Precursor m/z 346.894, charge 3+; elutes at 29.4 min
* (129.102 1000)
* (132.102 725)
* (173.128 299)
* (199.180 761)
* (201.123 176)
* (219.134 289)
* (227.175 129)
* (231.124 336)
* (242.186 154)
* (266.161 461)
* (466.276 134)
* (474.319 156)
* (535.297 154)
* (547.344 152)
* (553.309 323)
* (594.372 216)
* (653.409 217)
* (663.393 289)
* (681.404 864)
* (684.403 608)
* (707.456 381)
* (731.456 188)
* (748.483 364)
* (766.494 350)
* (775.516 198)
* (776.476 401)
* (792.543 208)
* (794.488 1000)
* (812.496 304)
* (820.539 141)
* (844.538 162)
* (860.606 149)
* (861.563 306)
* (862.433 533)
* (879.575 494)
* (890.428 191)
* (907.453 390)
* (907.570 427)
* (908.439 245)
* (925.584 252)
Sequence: LLKHKSLSL
ID confidence: confident, 98%
Intensity explained: 45%
Bonds covered: 7 of 8
Source protein: Protein Tob2 (TOB2, Q14106)
Residues: 227-235
Residues whose order the peaks leave open: K5-S6
Peak assignments: y1 at 132.102, a2 at 199.180, y2-18 at 201.123, y2 at 219.134, b2 at 227.175, int(HKSL) at 466.276, b4-18 at 474.319, y5 at 547.344, y6 at 684.403, b6 at 707.456, a7 at 792.543, y7-18 at 794.488, y7 at 812.496, b7 at 820.539, a8 at 879.575, b8 at 907.570, y8 at 925.584

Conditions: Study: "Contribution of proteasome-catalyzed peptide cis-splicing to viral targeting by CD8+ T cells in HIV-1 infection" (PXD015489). The material is from Homo sapiens. Recorded for this sample: strain: C8166; material: T cell line cells; treatment: uninfected; extract: HLA class I-bound peptides (W6/32 immunoprecipitation). Sample preparation did not include digestion with a protease. Data were collected on Orbitrap Fusion Lumos.